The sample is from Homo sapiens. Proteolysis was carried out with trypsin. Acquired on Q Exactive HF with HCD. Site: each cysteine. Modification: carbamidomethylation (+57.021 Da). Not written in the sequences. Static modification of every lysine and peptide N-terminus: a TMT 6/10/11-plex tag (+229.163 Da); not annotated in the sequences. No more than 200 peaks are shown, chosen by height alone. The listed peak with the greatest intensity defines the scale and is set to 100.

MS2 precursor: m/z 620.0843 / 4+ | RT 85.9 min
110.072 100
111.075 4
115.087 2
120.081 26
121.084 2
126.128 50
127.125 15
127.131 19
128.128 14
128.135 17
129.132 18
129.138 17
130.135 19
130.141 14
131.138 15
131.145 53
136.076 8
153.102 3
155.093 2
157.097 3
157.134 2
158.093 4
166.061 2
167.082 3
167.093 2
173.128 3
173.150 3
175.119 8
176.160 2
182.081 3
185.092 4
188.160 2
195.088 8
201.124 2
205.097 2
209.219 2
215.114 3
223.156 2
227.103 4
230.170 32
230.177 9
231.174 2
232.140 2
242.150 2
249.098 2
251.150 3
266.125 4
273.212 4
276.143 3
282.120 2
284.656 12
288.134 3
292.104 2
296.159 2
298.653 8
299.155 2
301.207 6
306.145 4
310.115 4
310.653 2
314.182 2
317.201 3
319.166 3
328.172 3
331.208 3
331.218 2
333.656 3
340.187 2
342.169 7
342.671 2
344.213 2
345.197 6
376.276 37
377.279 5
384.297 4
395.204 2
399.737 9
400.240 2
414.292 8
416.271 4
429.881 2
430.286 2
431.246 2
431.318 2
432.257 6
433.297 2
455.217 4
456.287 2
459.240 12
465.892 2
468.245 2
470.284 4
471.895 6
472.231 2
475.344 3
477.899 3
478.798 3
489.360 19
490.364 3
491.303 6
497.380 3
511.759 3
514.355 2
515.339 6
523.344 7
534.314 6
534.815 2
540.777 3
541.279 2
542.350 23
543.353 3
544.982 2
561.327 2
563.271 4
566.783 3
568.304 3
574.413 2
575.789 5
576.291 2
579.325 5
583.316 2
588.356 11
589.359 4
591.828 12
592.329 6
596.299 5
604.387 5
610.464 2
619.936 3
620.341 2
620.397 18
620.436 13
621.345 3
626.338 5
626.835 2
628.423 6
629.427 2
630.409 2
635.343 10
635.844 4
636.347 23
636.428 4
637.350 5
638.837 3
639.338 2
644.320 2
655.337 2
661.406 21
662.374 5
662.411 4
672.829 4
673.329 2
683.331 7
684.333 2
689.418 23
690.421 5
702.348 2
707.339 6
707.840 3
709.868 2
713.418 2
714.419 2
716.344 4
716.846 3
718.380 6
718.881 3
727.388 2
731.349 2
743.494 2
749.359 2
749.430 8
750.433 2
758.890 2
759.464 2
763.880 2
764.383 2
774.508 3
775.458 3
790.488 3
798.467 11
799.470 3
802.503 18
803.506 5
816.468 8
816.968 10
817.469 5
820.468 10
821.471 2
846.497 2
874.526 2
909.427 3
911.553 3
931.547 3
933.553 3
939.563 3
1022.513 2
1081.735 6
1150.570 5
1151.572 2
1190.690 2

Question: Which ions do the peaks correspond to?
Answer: 175.12 y1 | 232.14 y2 | 331.21 y3 | 432.26 y4 | 579.33 y5 | 636.35 y6 | 749.43 y7 | 820.47 y8 | 933.55 y9 | 1190.69 y12 | 345.20 b1 | 459.24 b2 | 596.30 b3 | 298.65 b3++ | 683.33 b4 | 342.17 b4++ | 909.43 b6 | 455.22 b6++ | 1022.51 b7 | 511.76 b7++ | 1150.57 b8 | 575.79 b8++ | 644.32 b9++ | 429.88 b9+++ | 672.83 b10++ | 716.34 b11++ | 477.90 b11+++ | 158.09 y1-NH3 | 215.11 y2-NH3 | 314.18 y3-NH3 | 333.66 b4-NH3++ | 566.78 b8-H2O++ | 707.34 b11-H2O++ | 763.88 b12-H2O++ | 317.20 a1 | 431.25 a2 | 568.30 a3 | 655.34 a4 | 242.15 internal ALG | 282.12 internal HGS | 288.13 internal GFT-H2O | 306.15 internal GFT | 340.19 internal PEI | 395.20 internal HGSL | 468.25 internal PEIQ | 110.07 imm H | 120.08 imm F | 230.17 cleaved tag | 126.13 tag reporter | 127.13 tag reporter | 127.13 tag reporter | 128.13 tag reporter | 128.14 tag reporter | 129.13 tag reporter | 129.14 tag reporter | 130.14 tag reporter | 130.14 tag reporter | 131.14 tag reporter | 131.15 tag reporter | 111.08 imm H 13C | 121.08 imm F 13C | 231.17 cleaved tag 13C | 299.16 b3++ 13C | 342.67 b4++ 13C | 576.29 b8++ 13C | 637.35 y6 13C | 673.33 b10++ 13C | 684.33 b4 13C | 707.84 b11-H2O++ 13C | 716.85 b11++ 13C | 750.43 y7 13C | 764.38 b12-H2O++ 13C | 821.47 y8 13C | 1151.57 b8 13C

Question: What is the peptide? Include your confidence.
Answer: DNHSPEIQHGSLLALGFTVGR - confident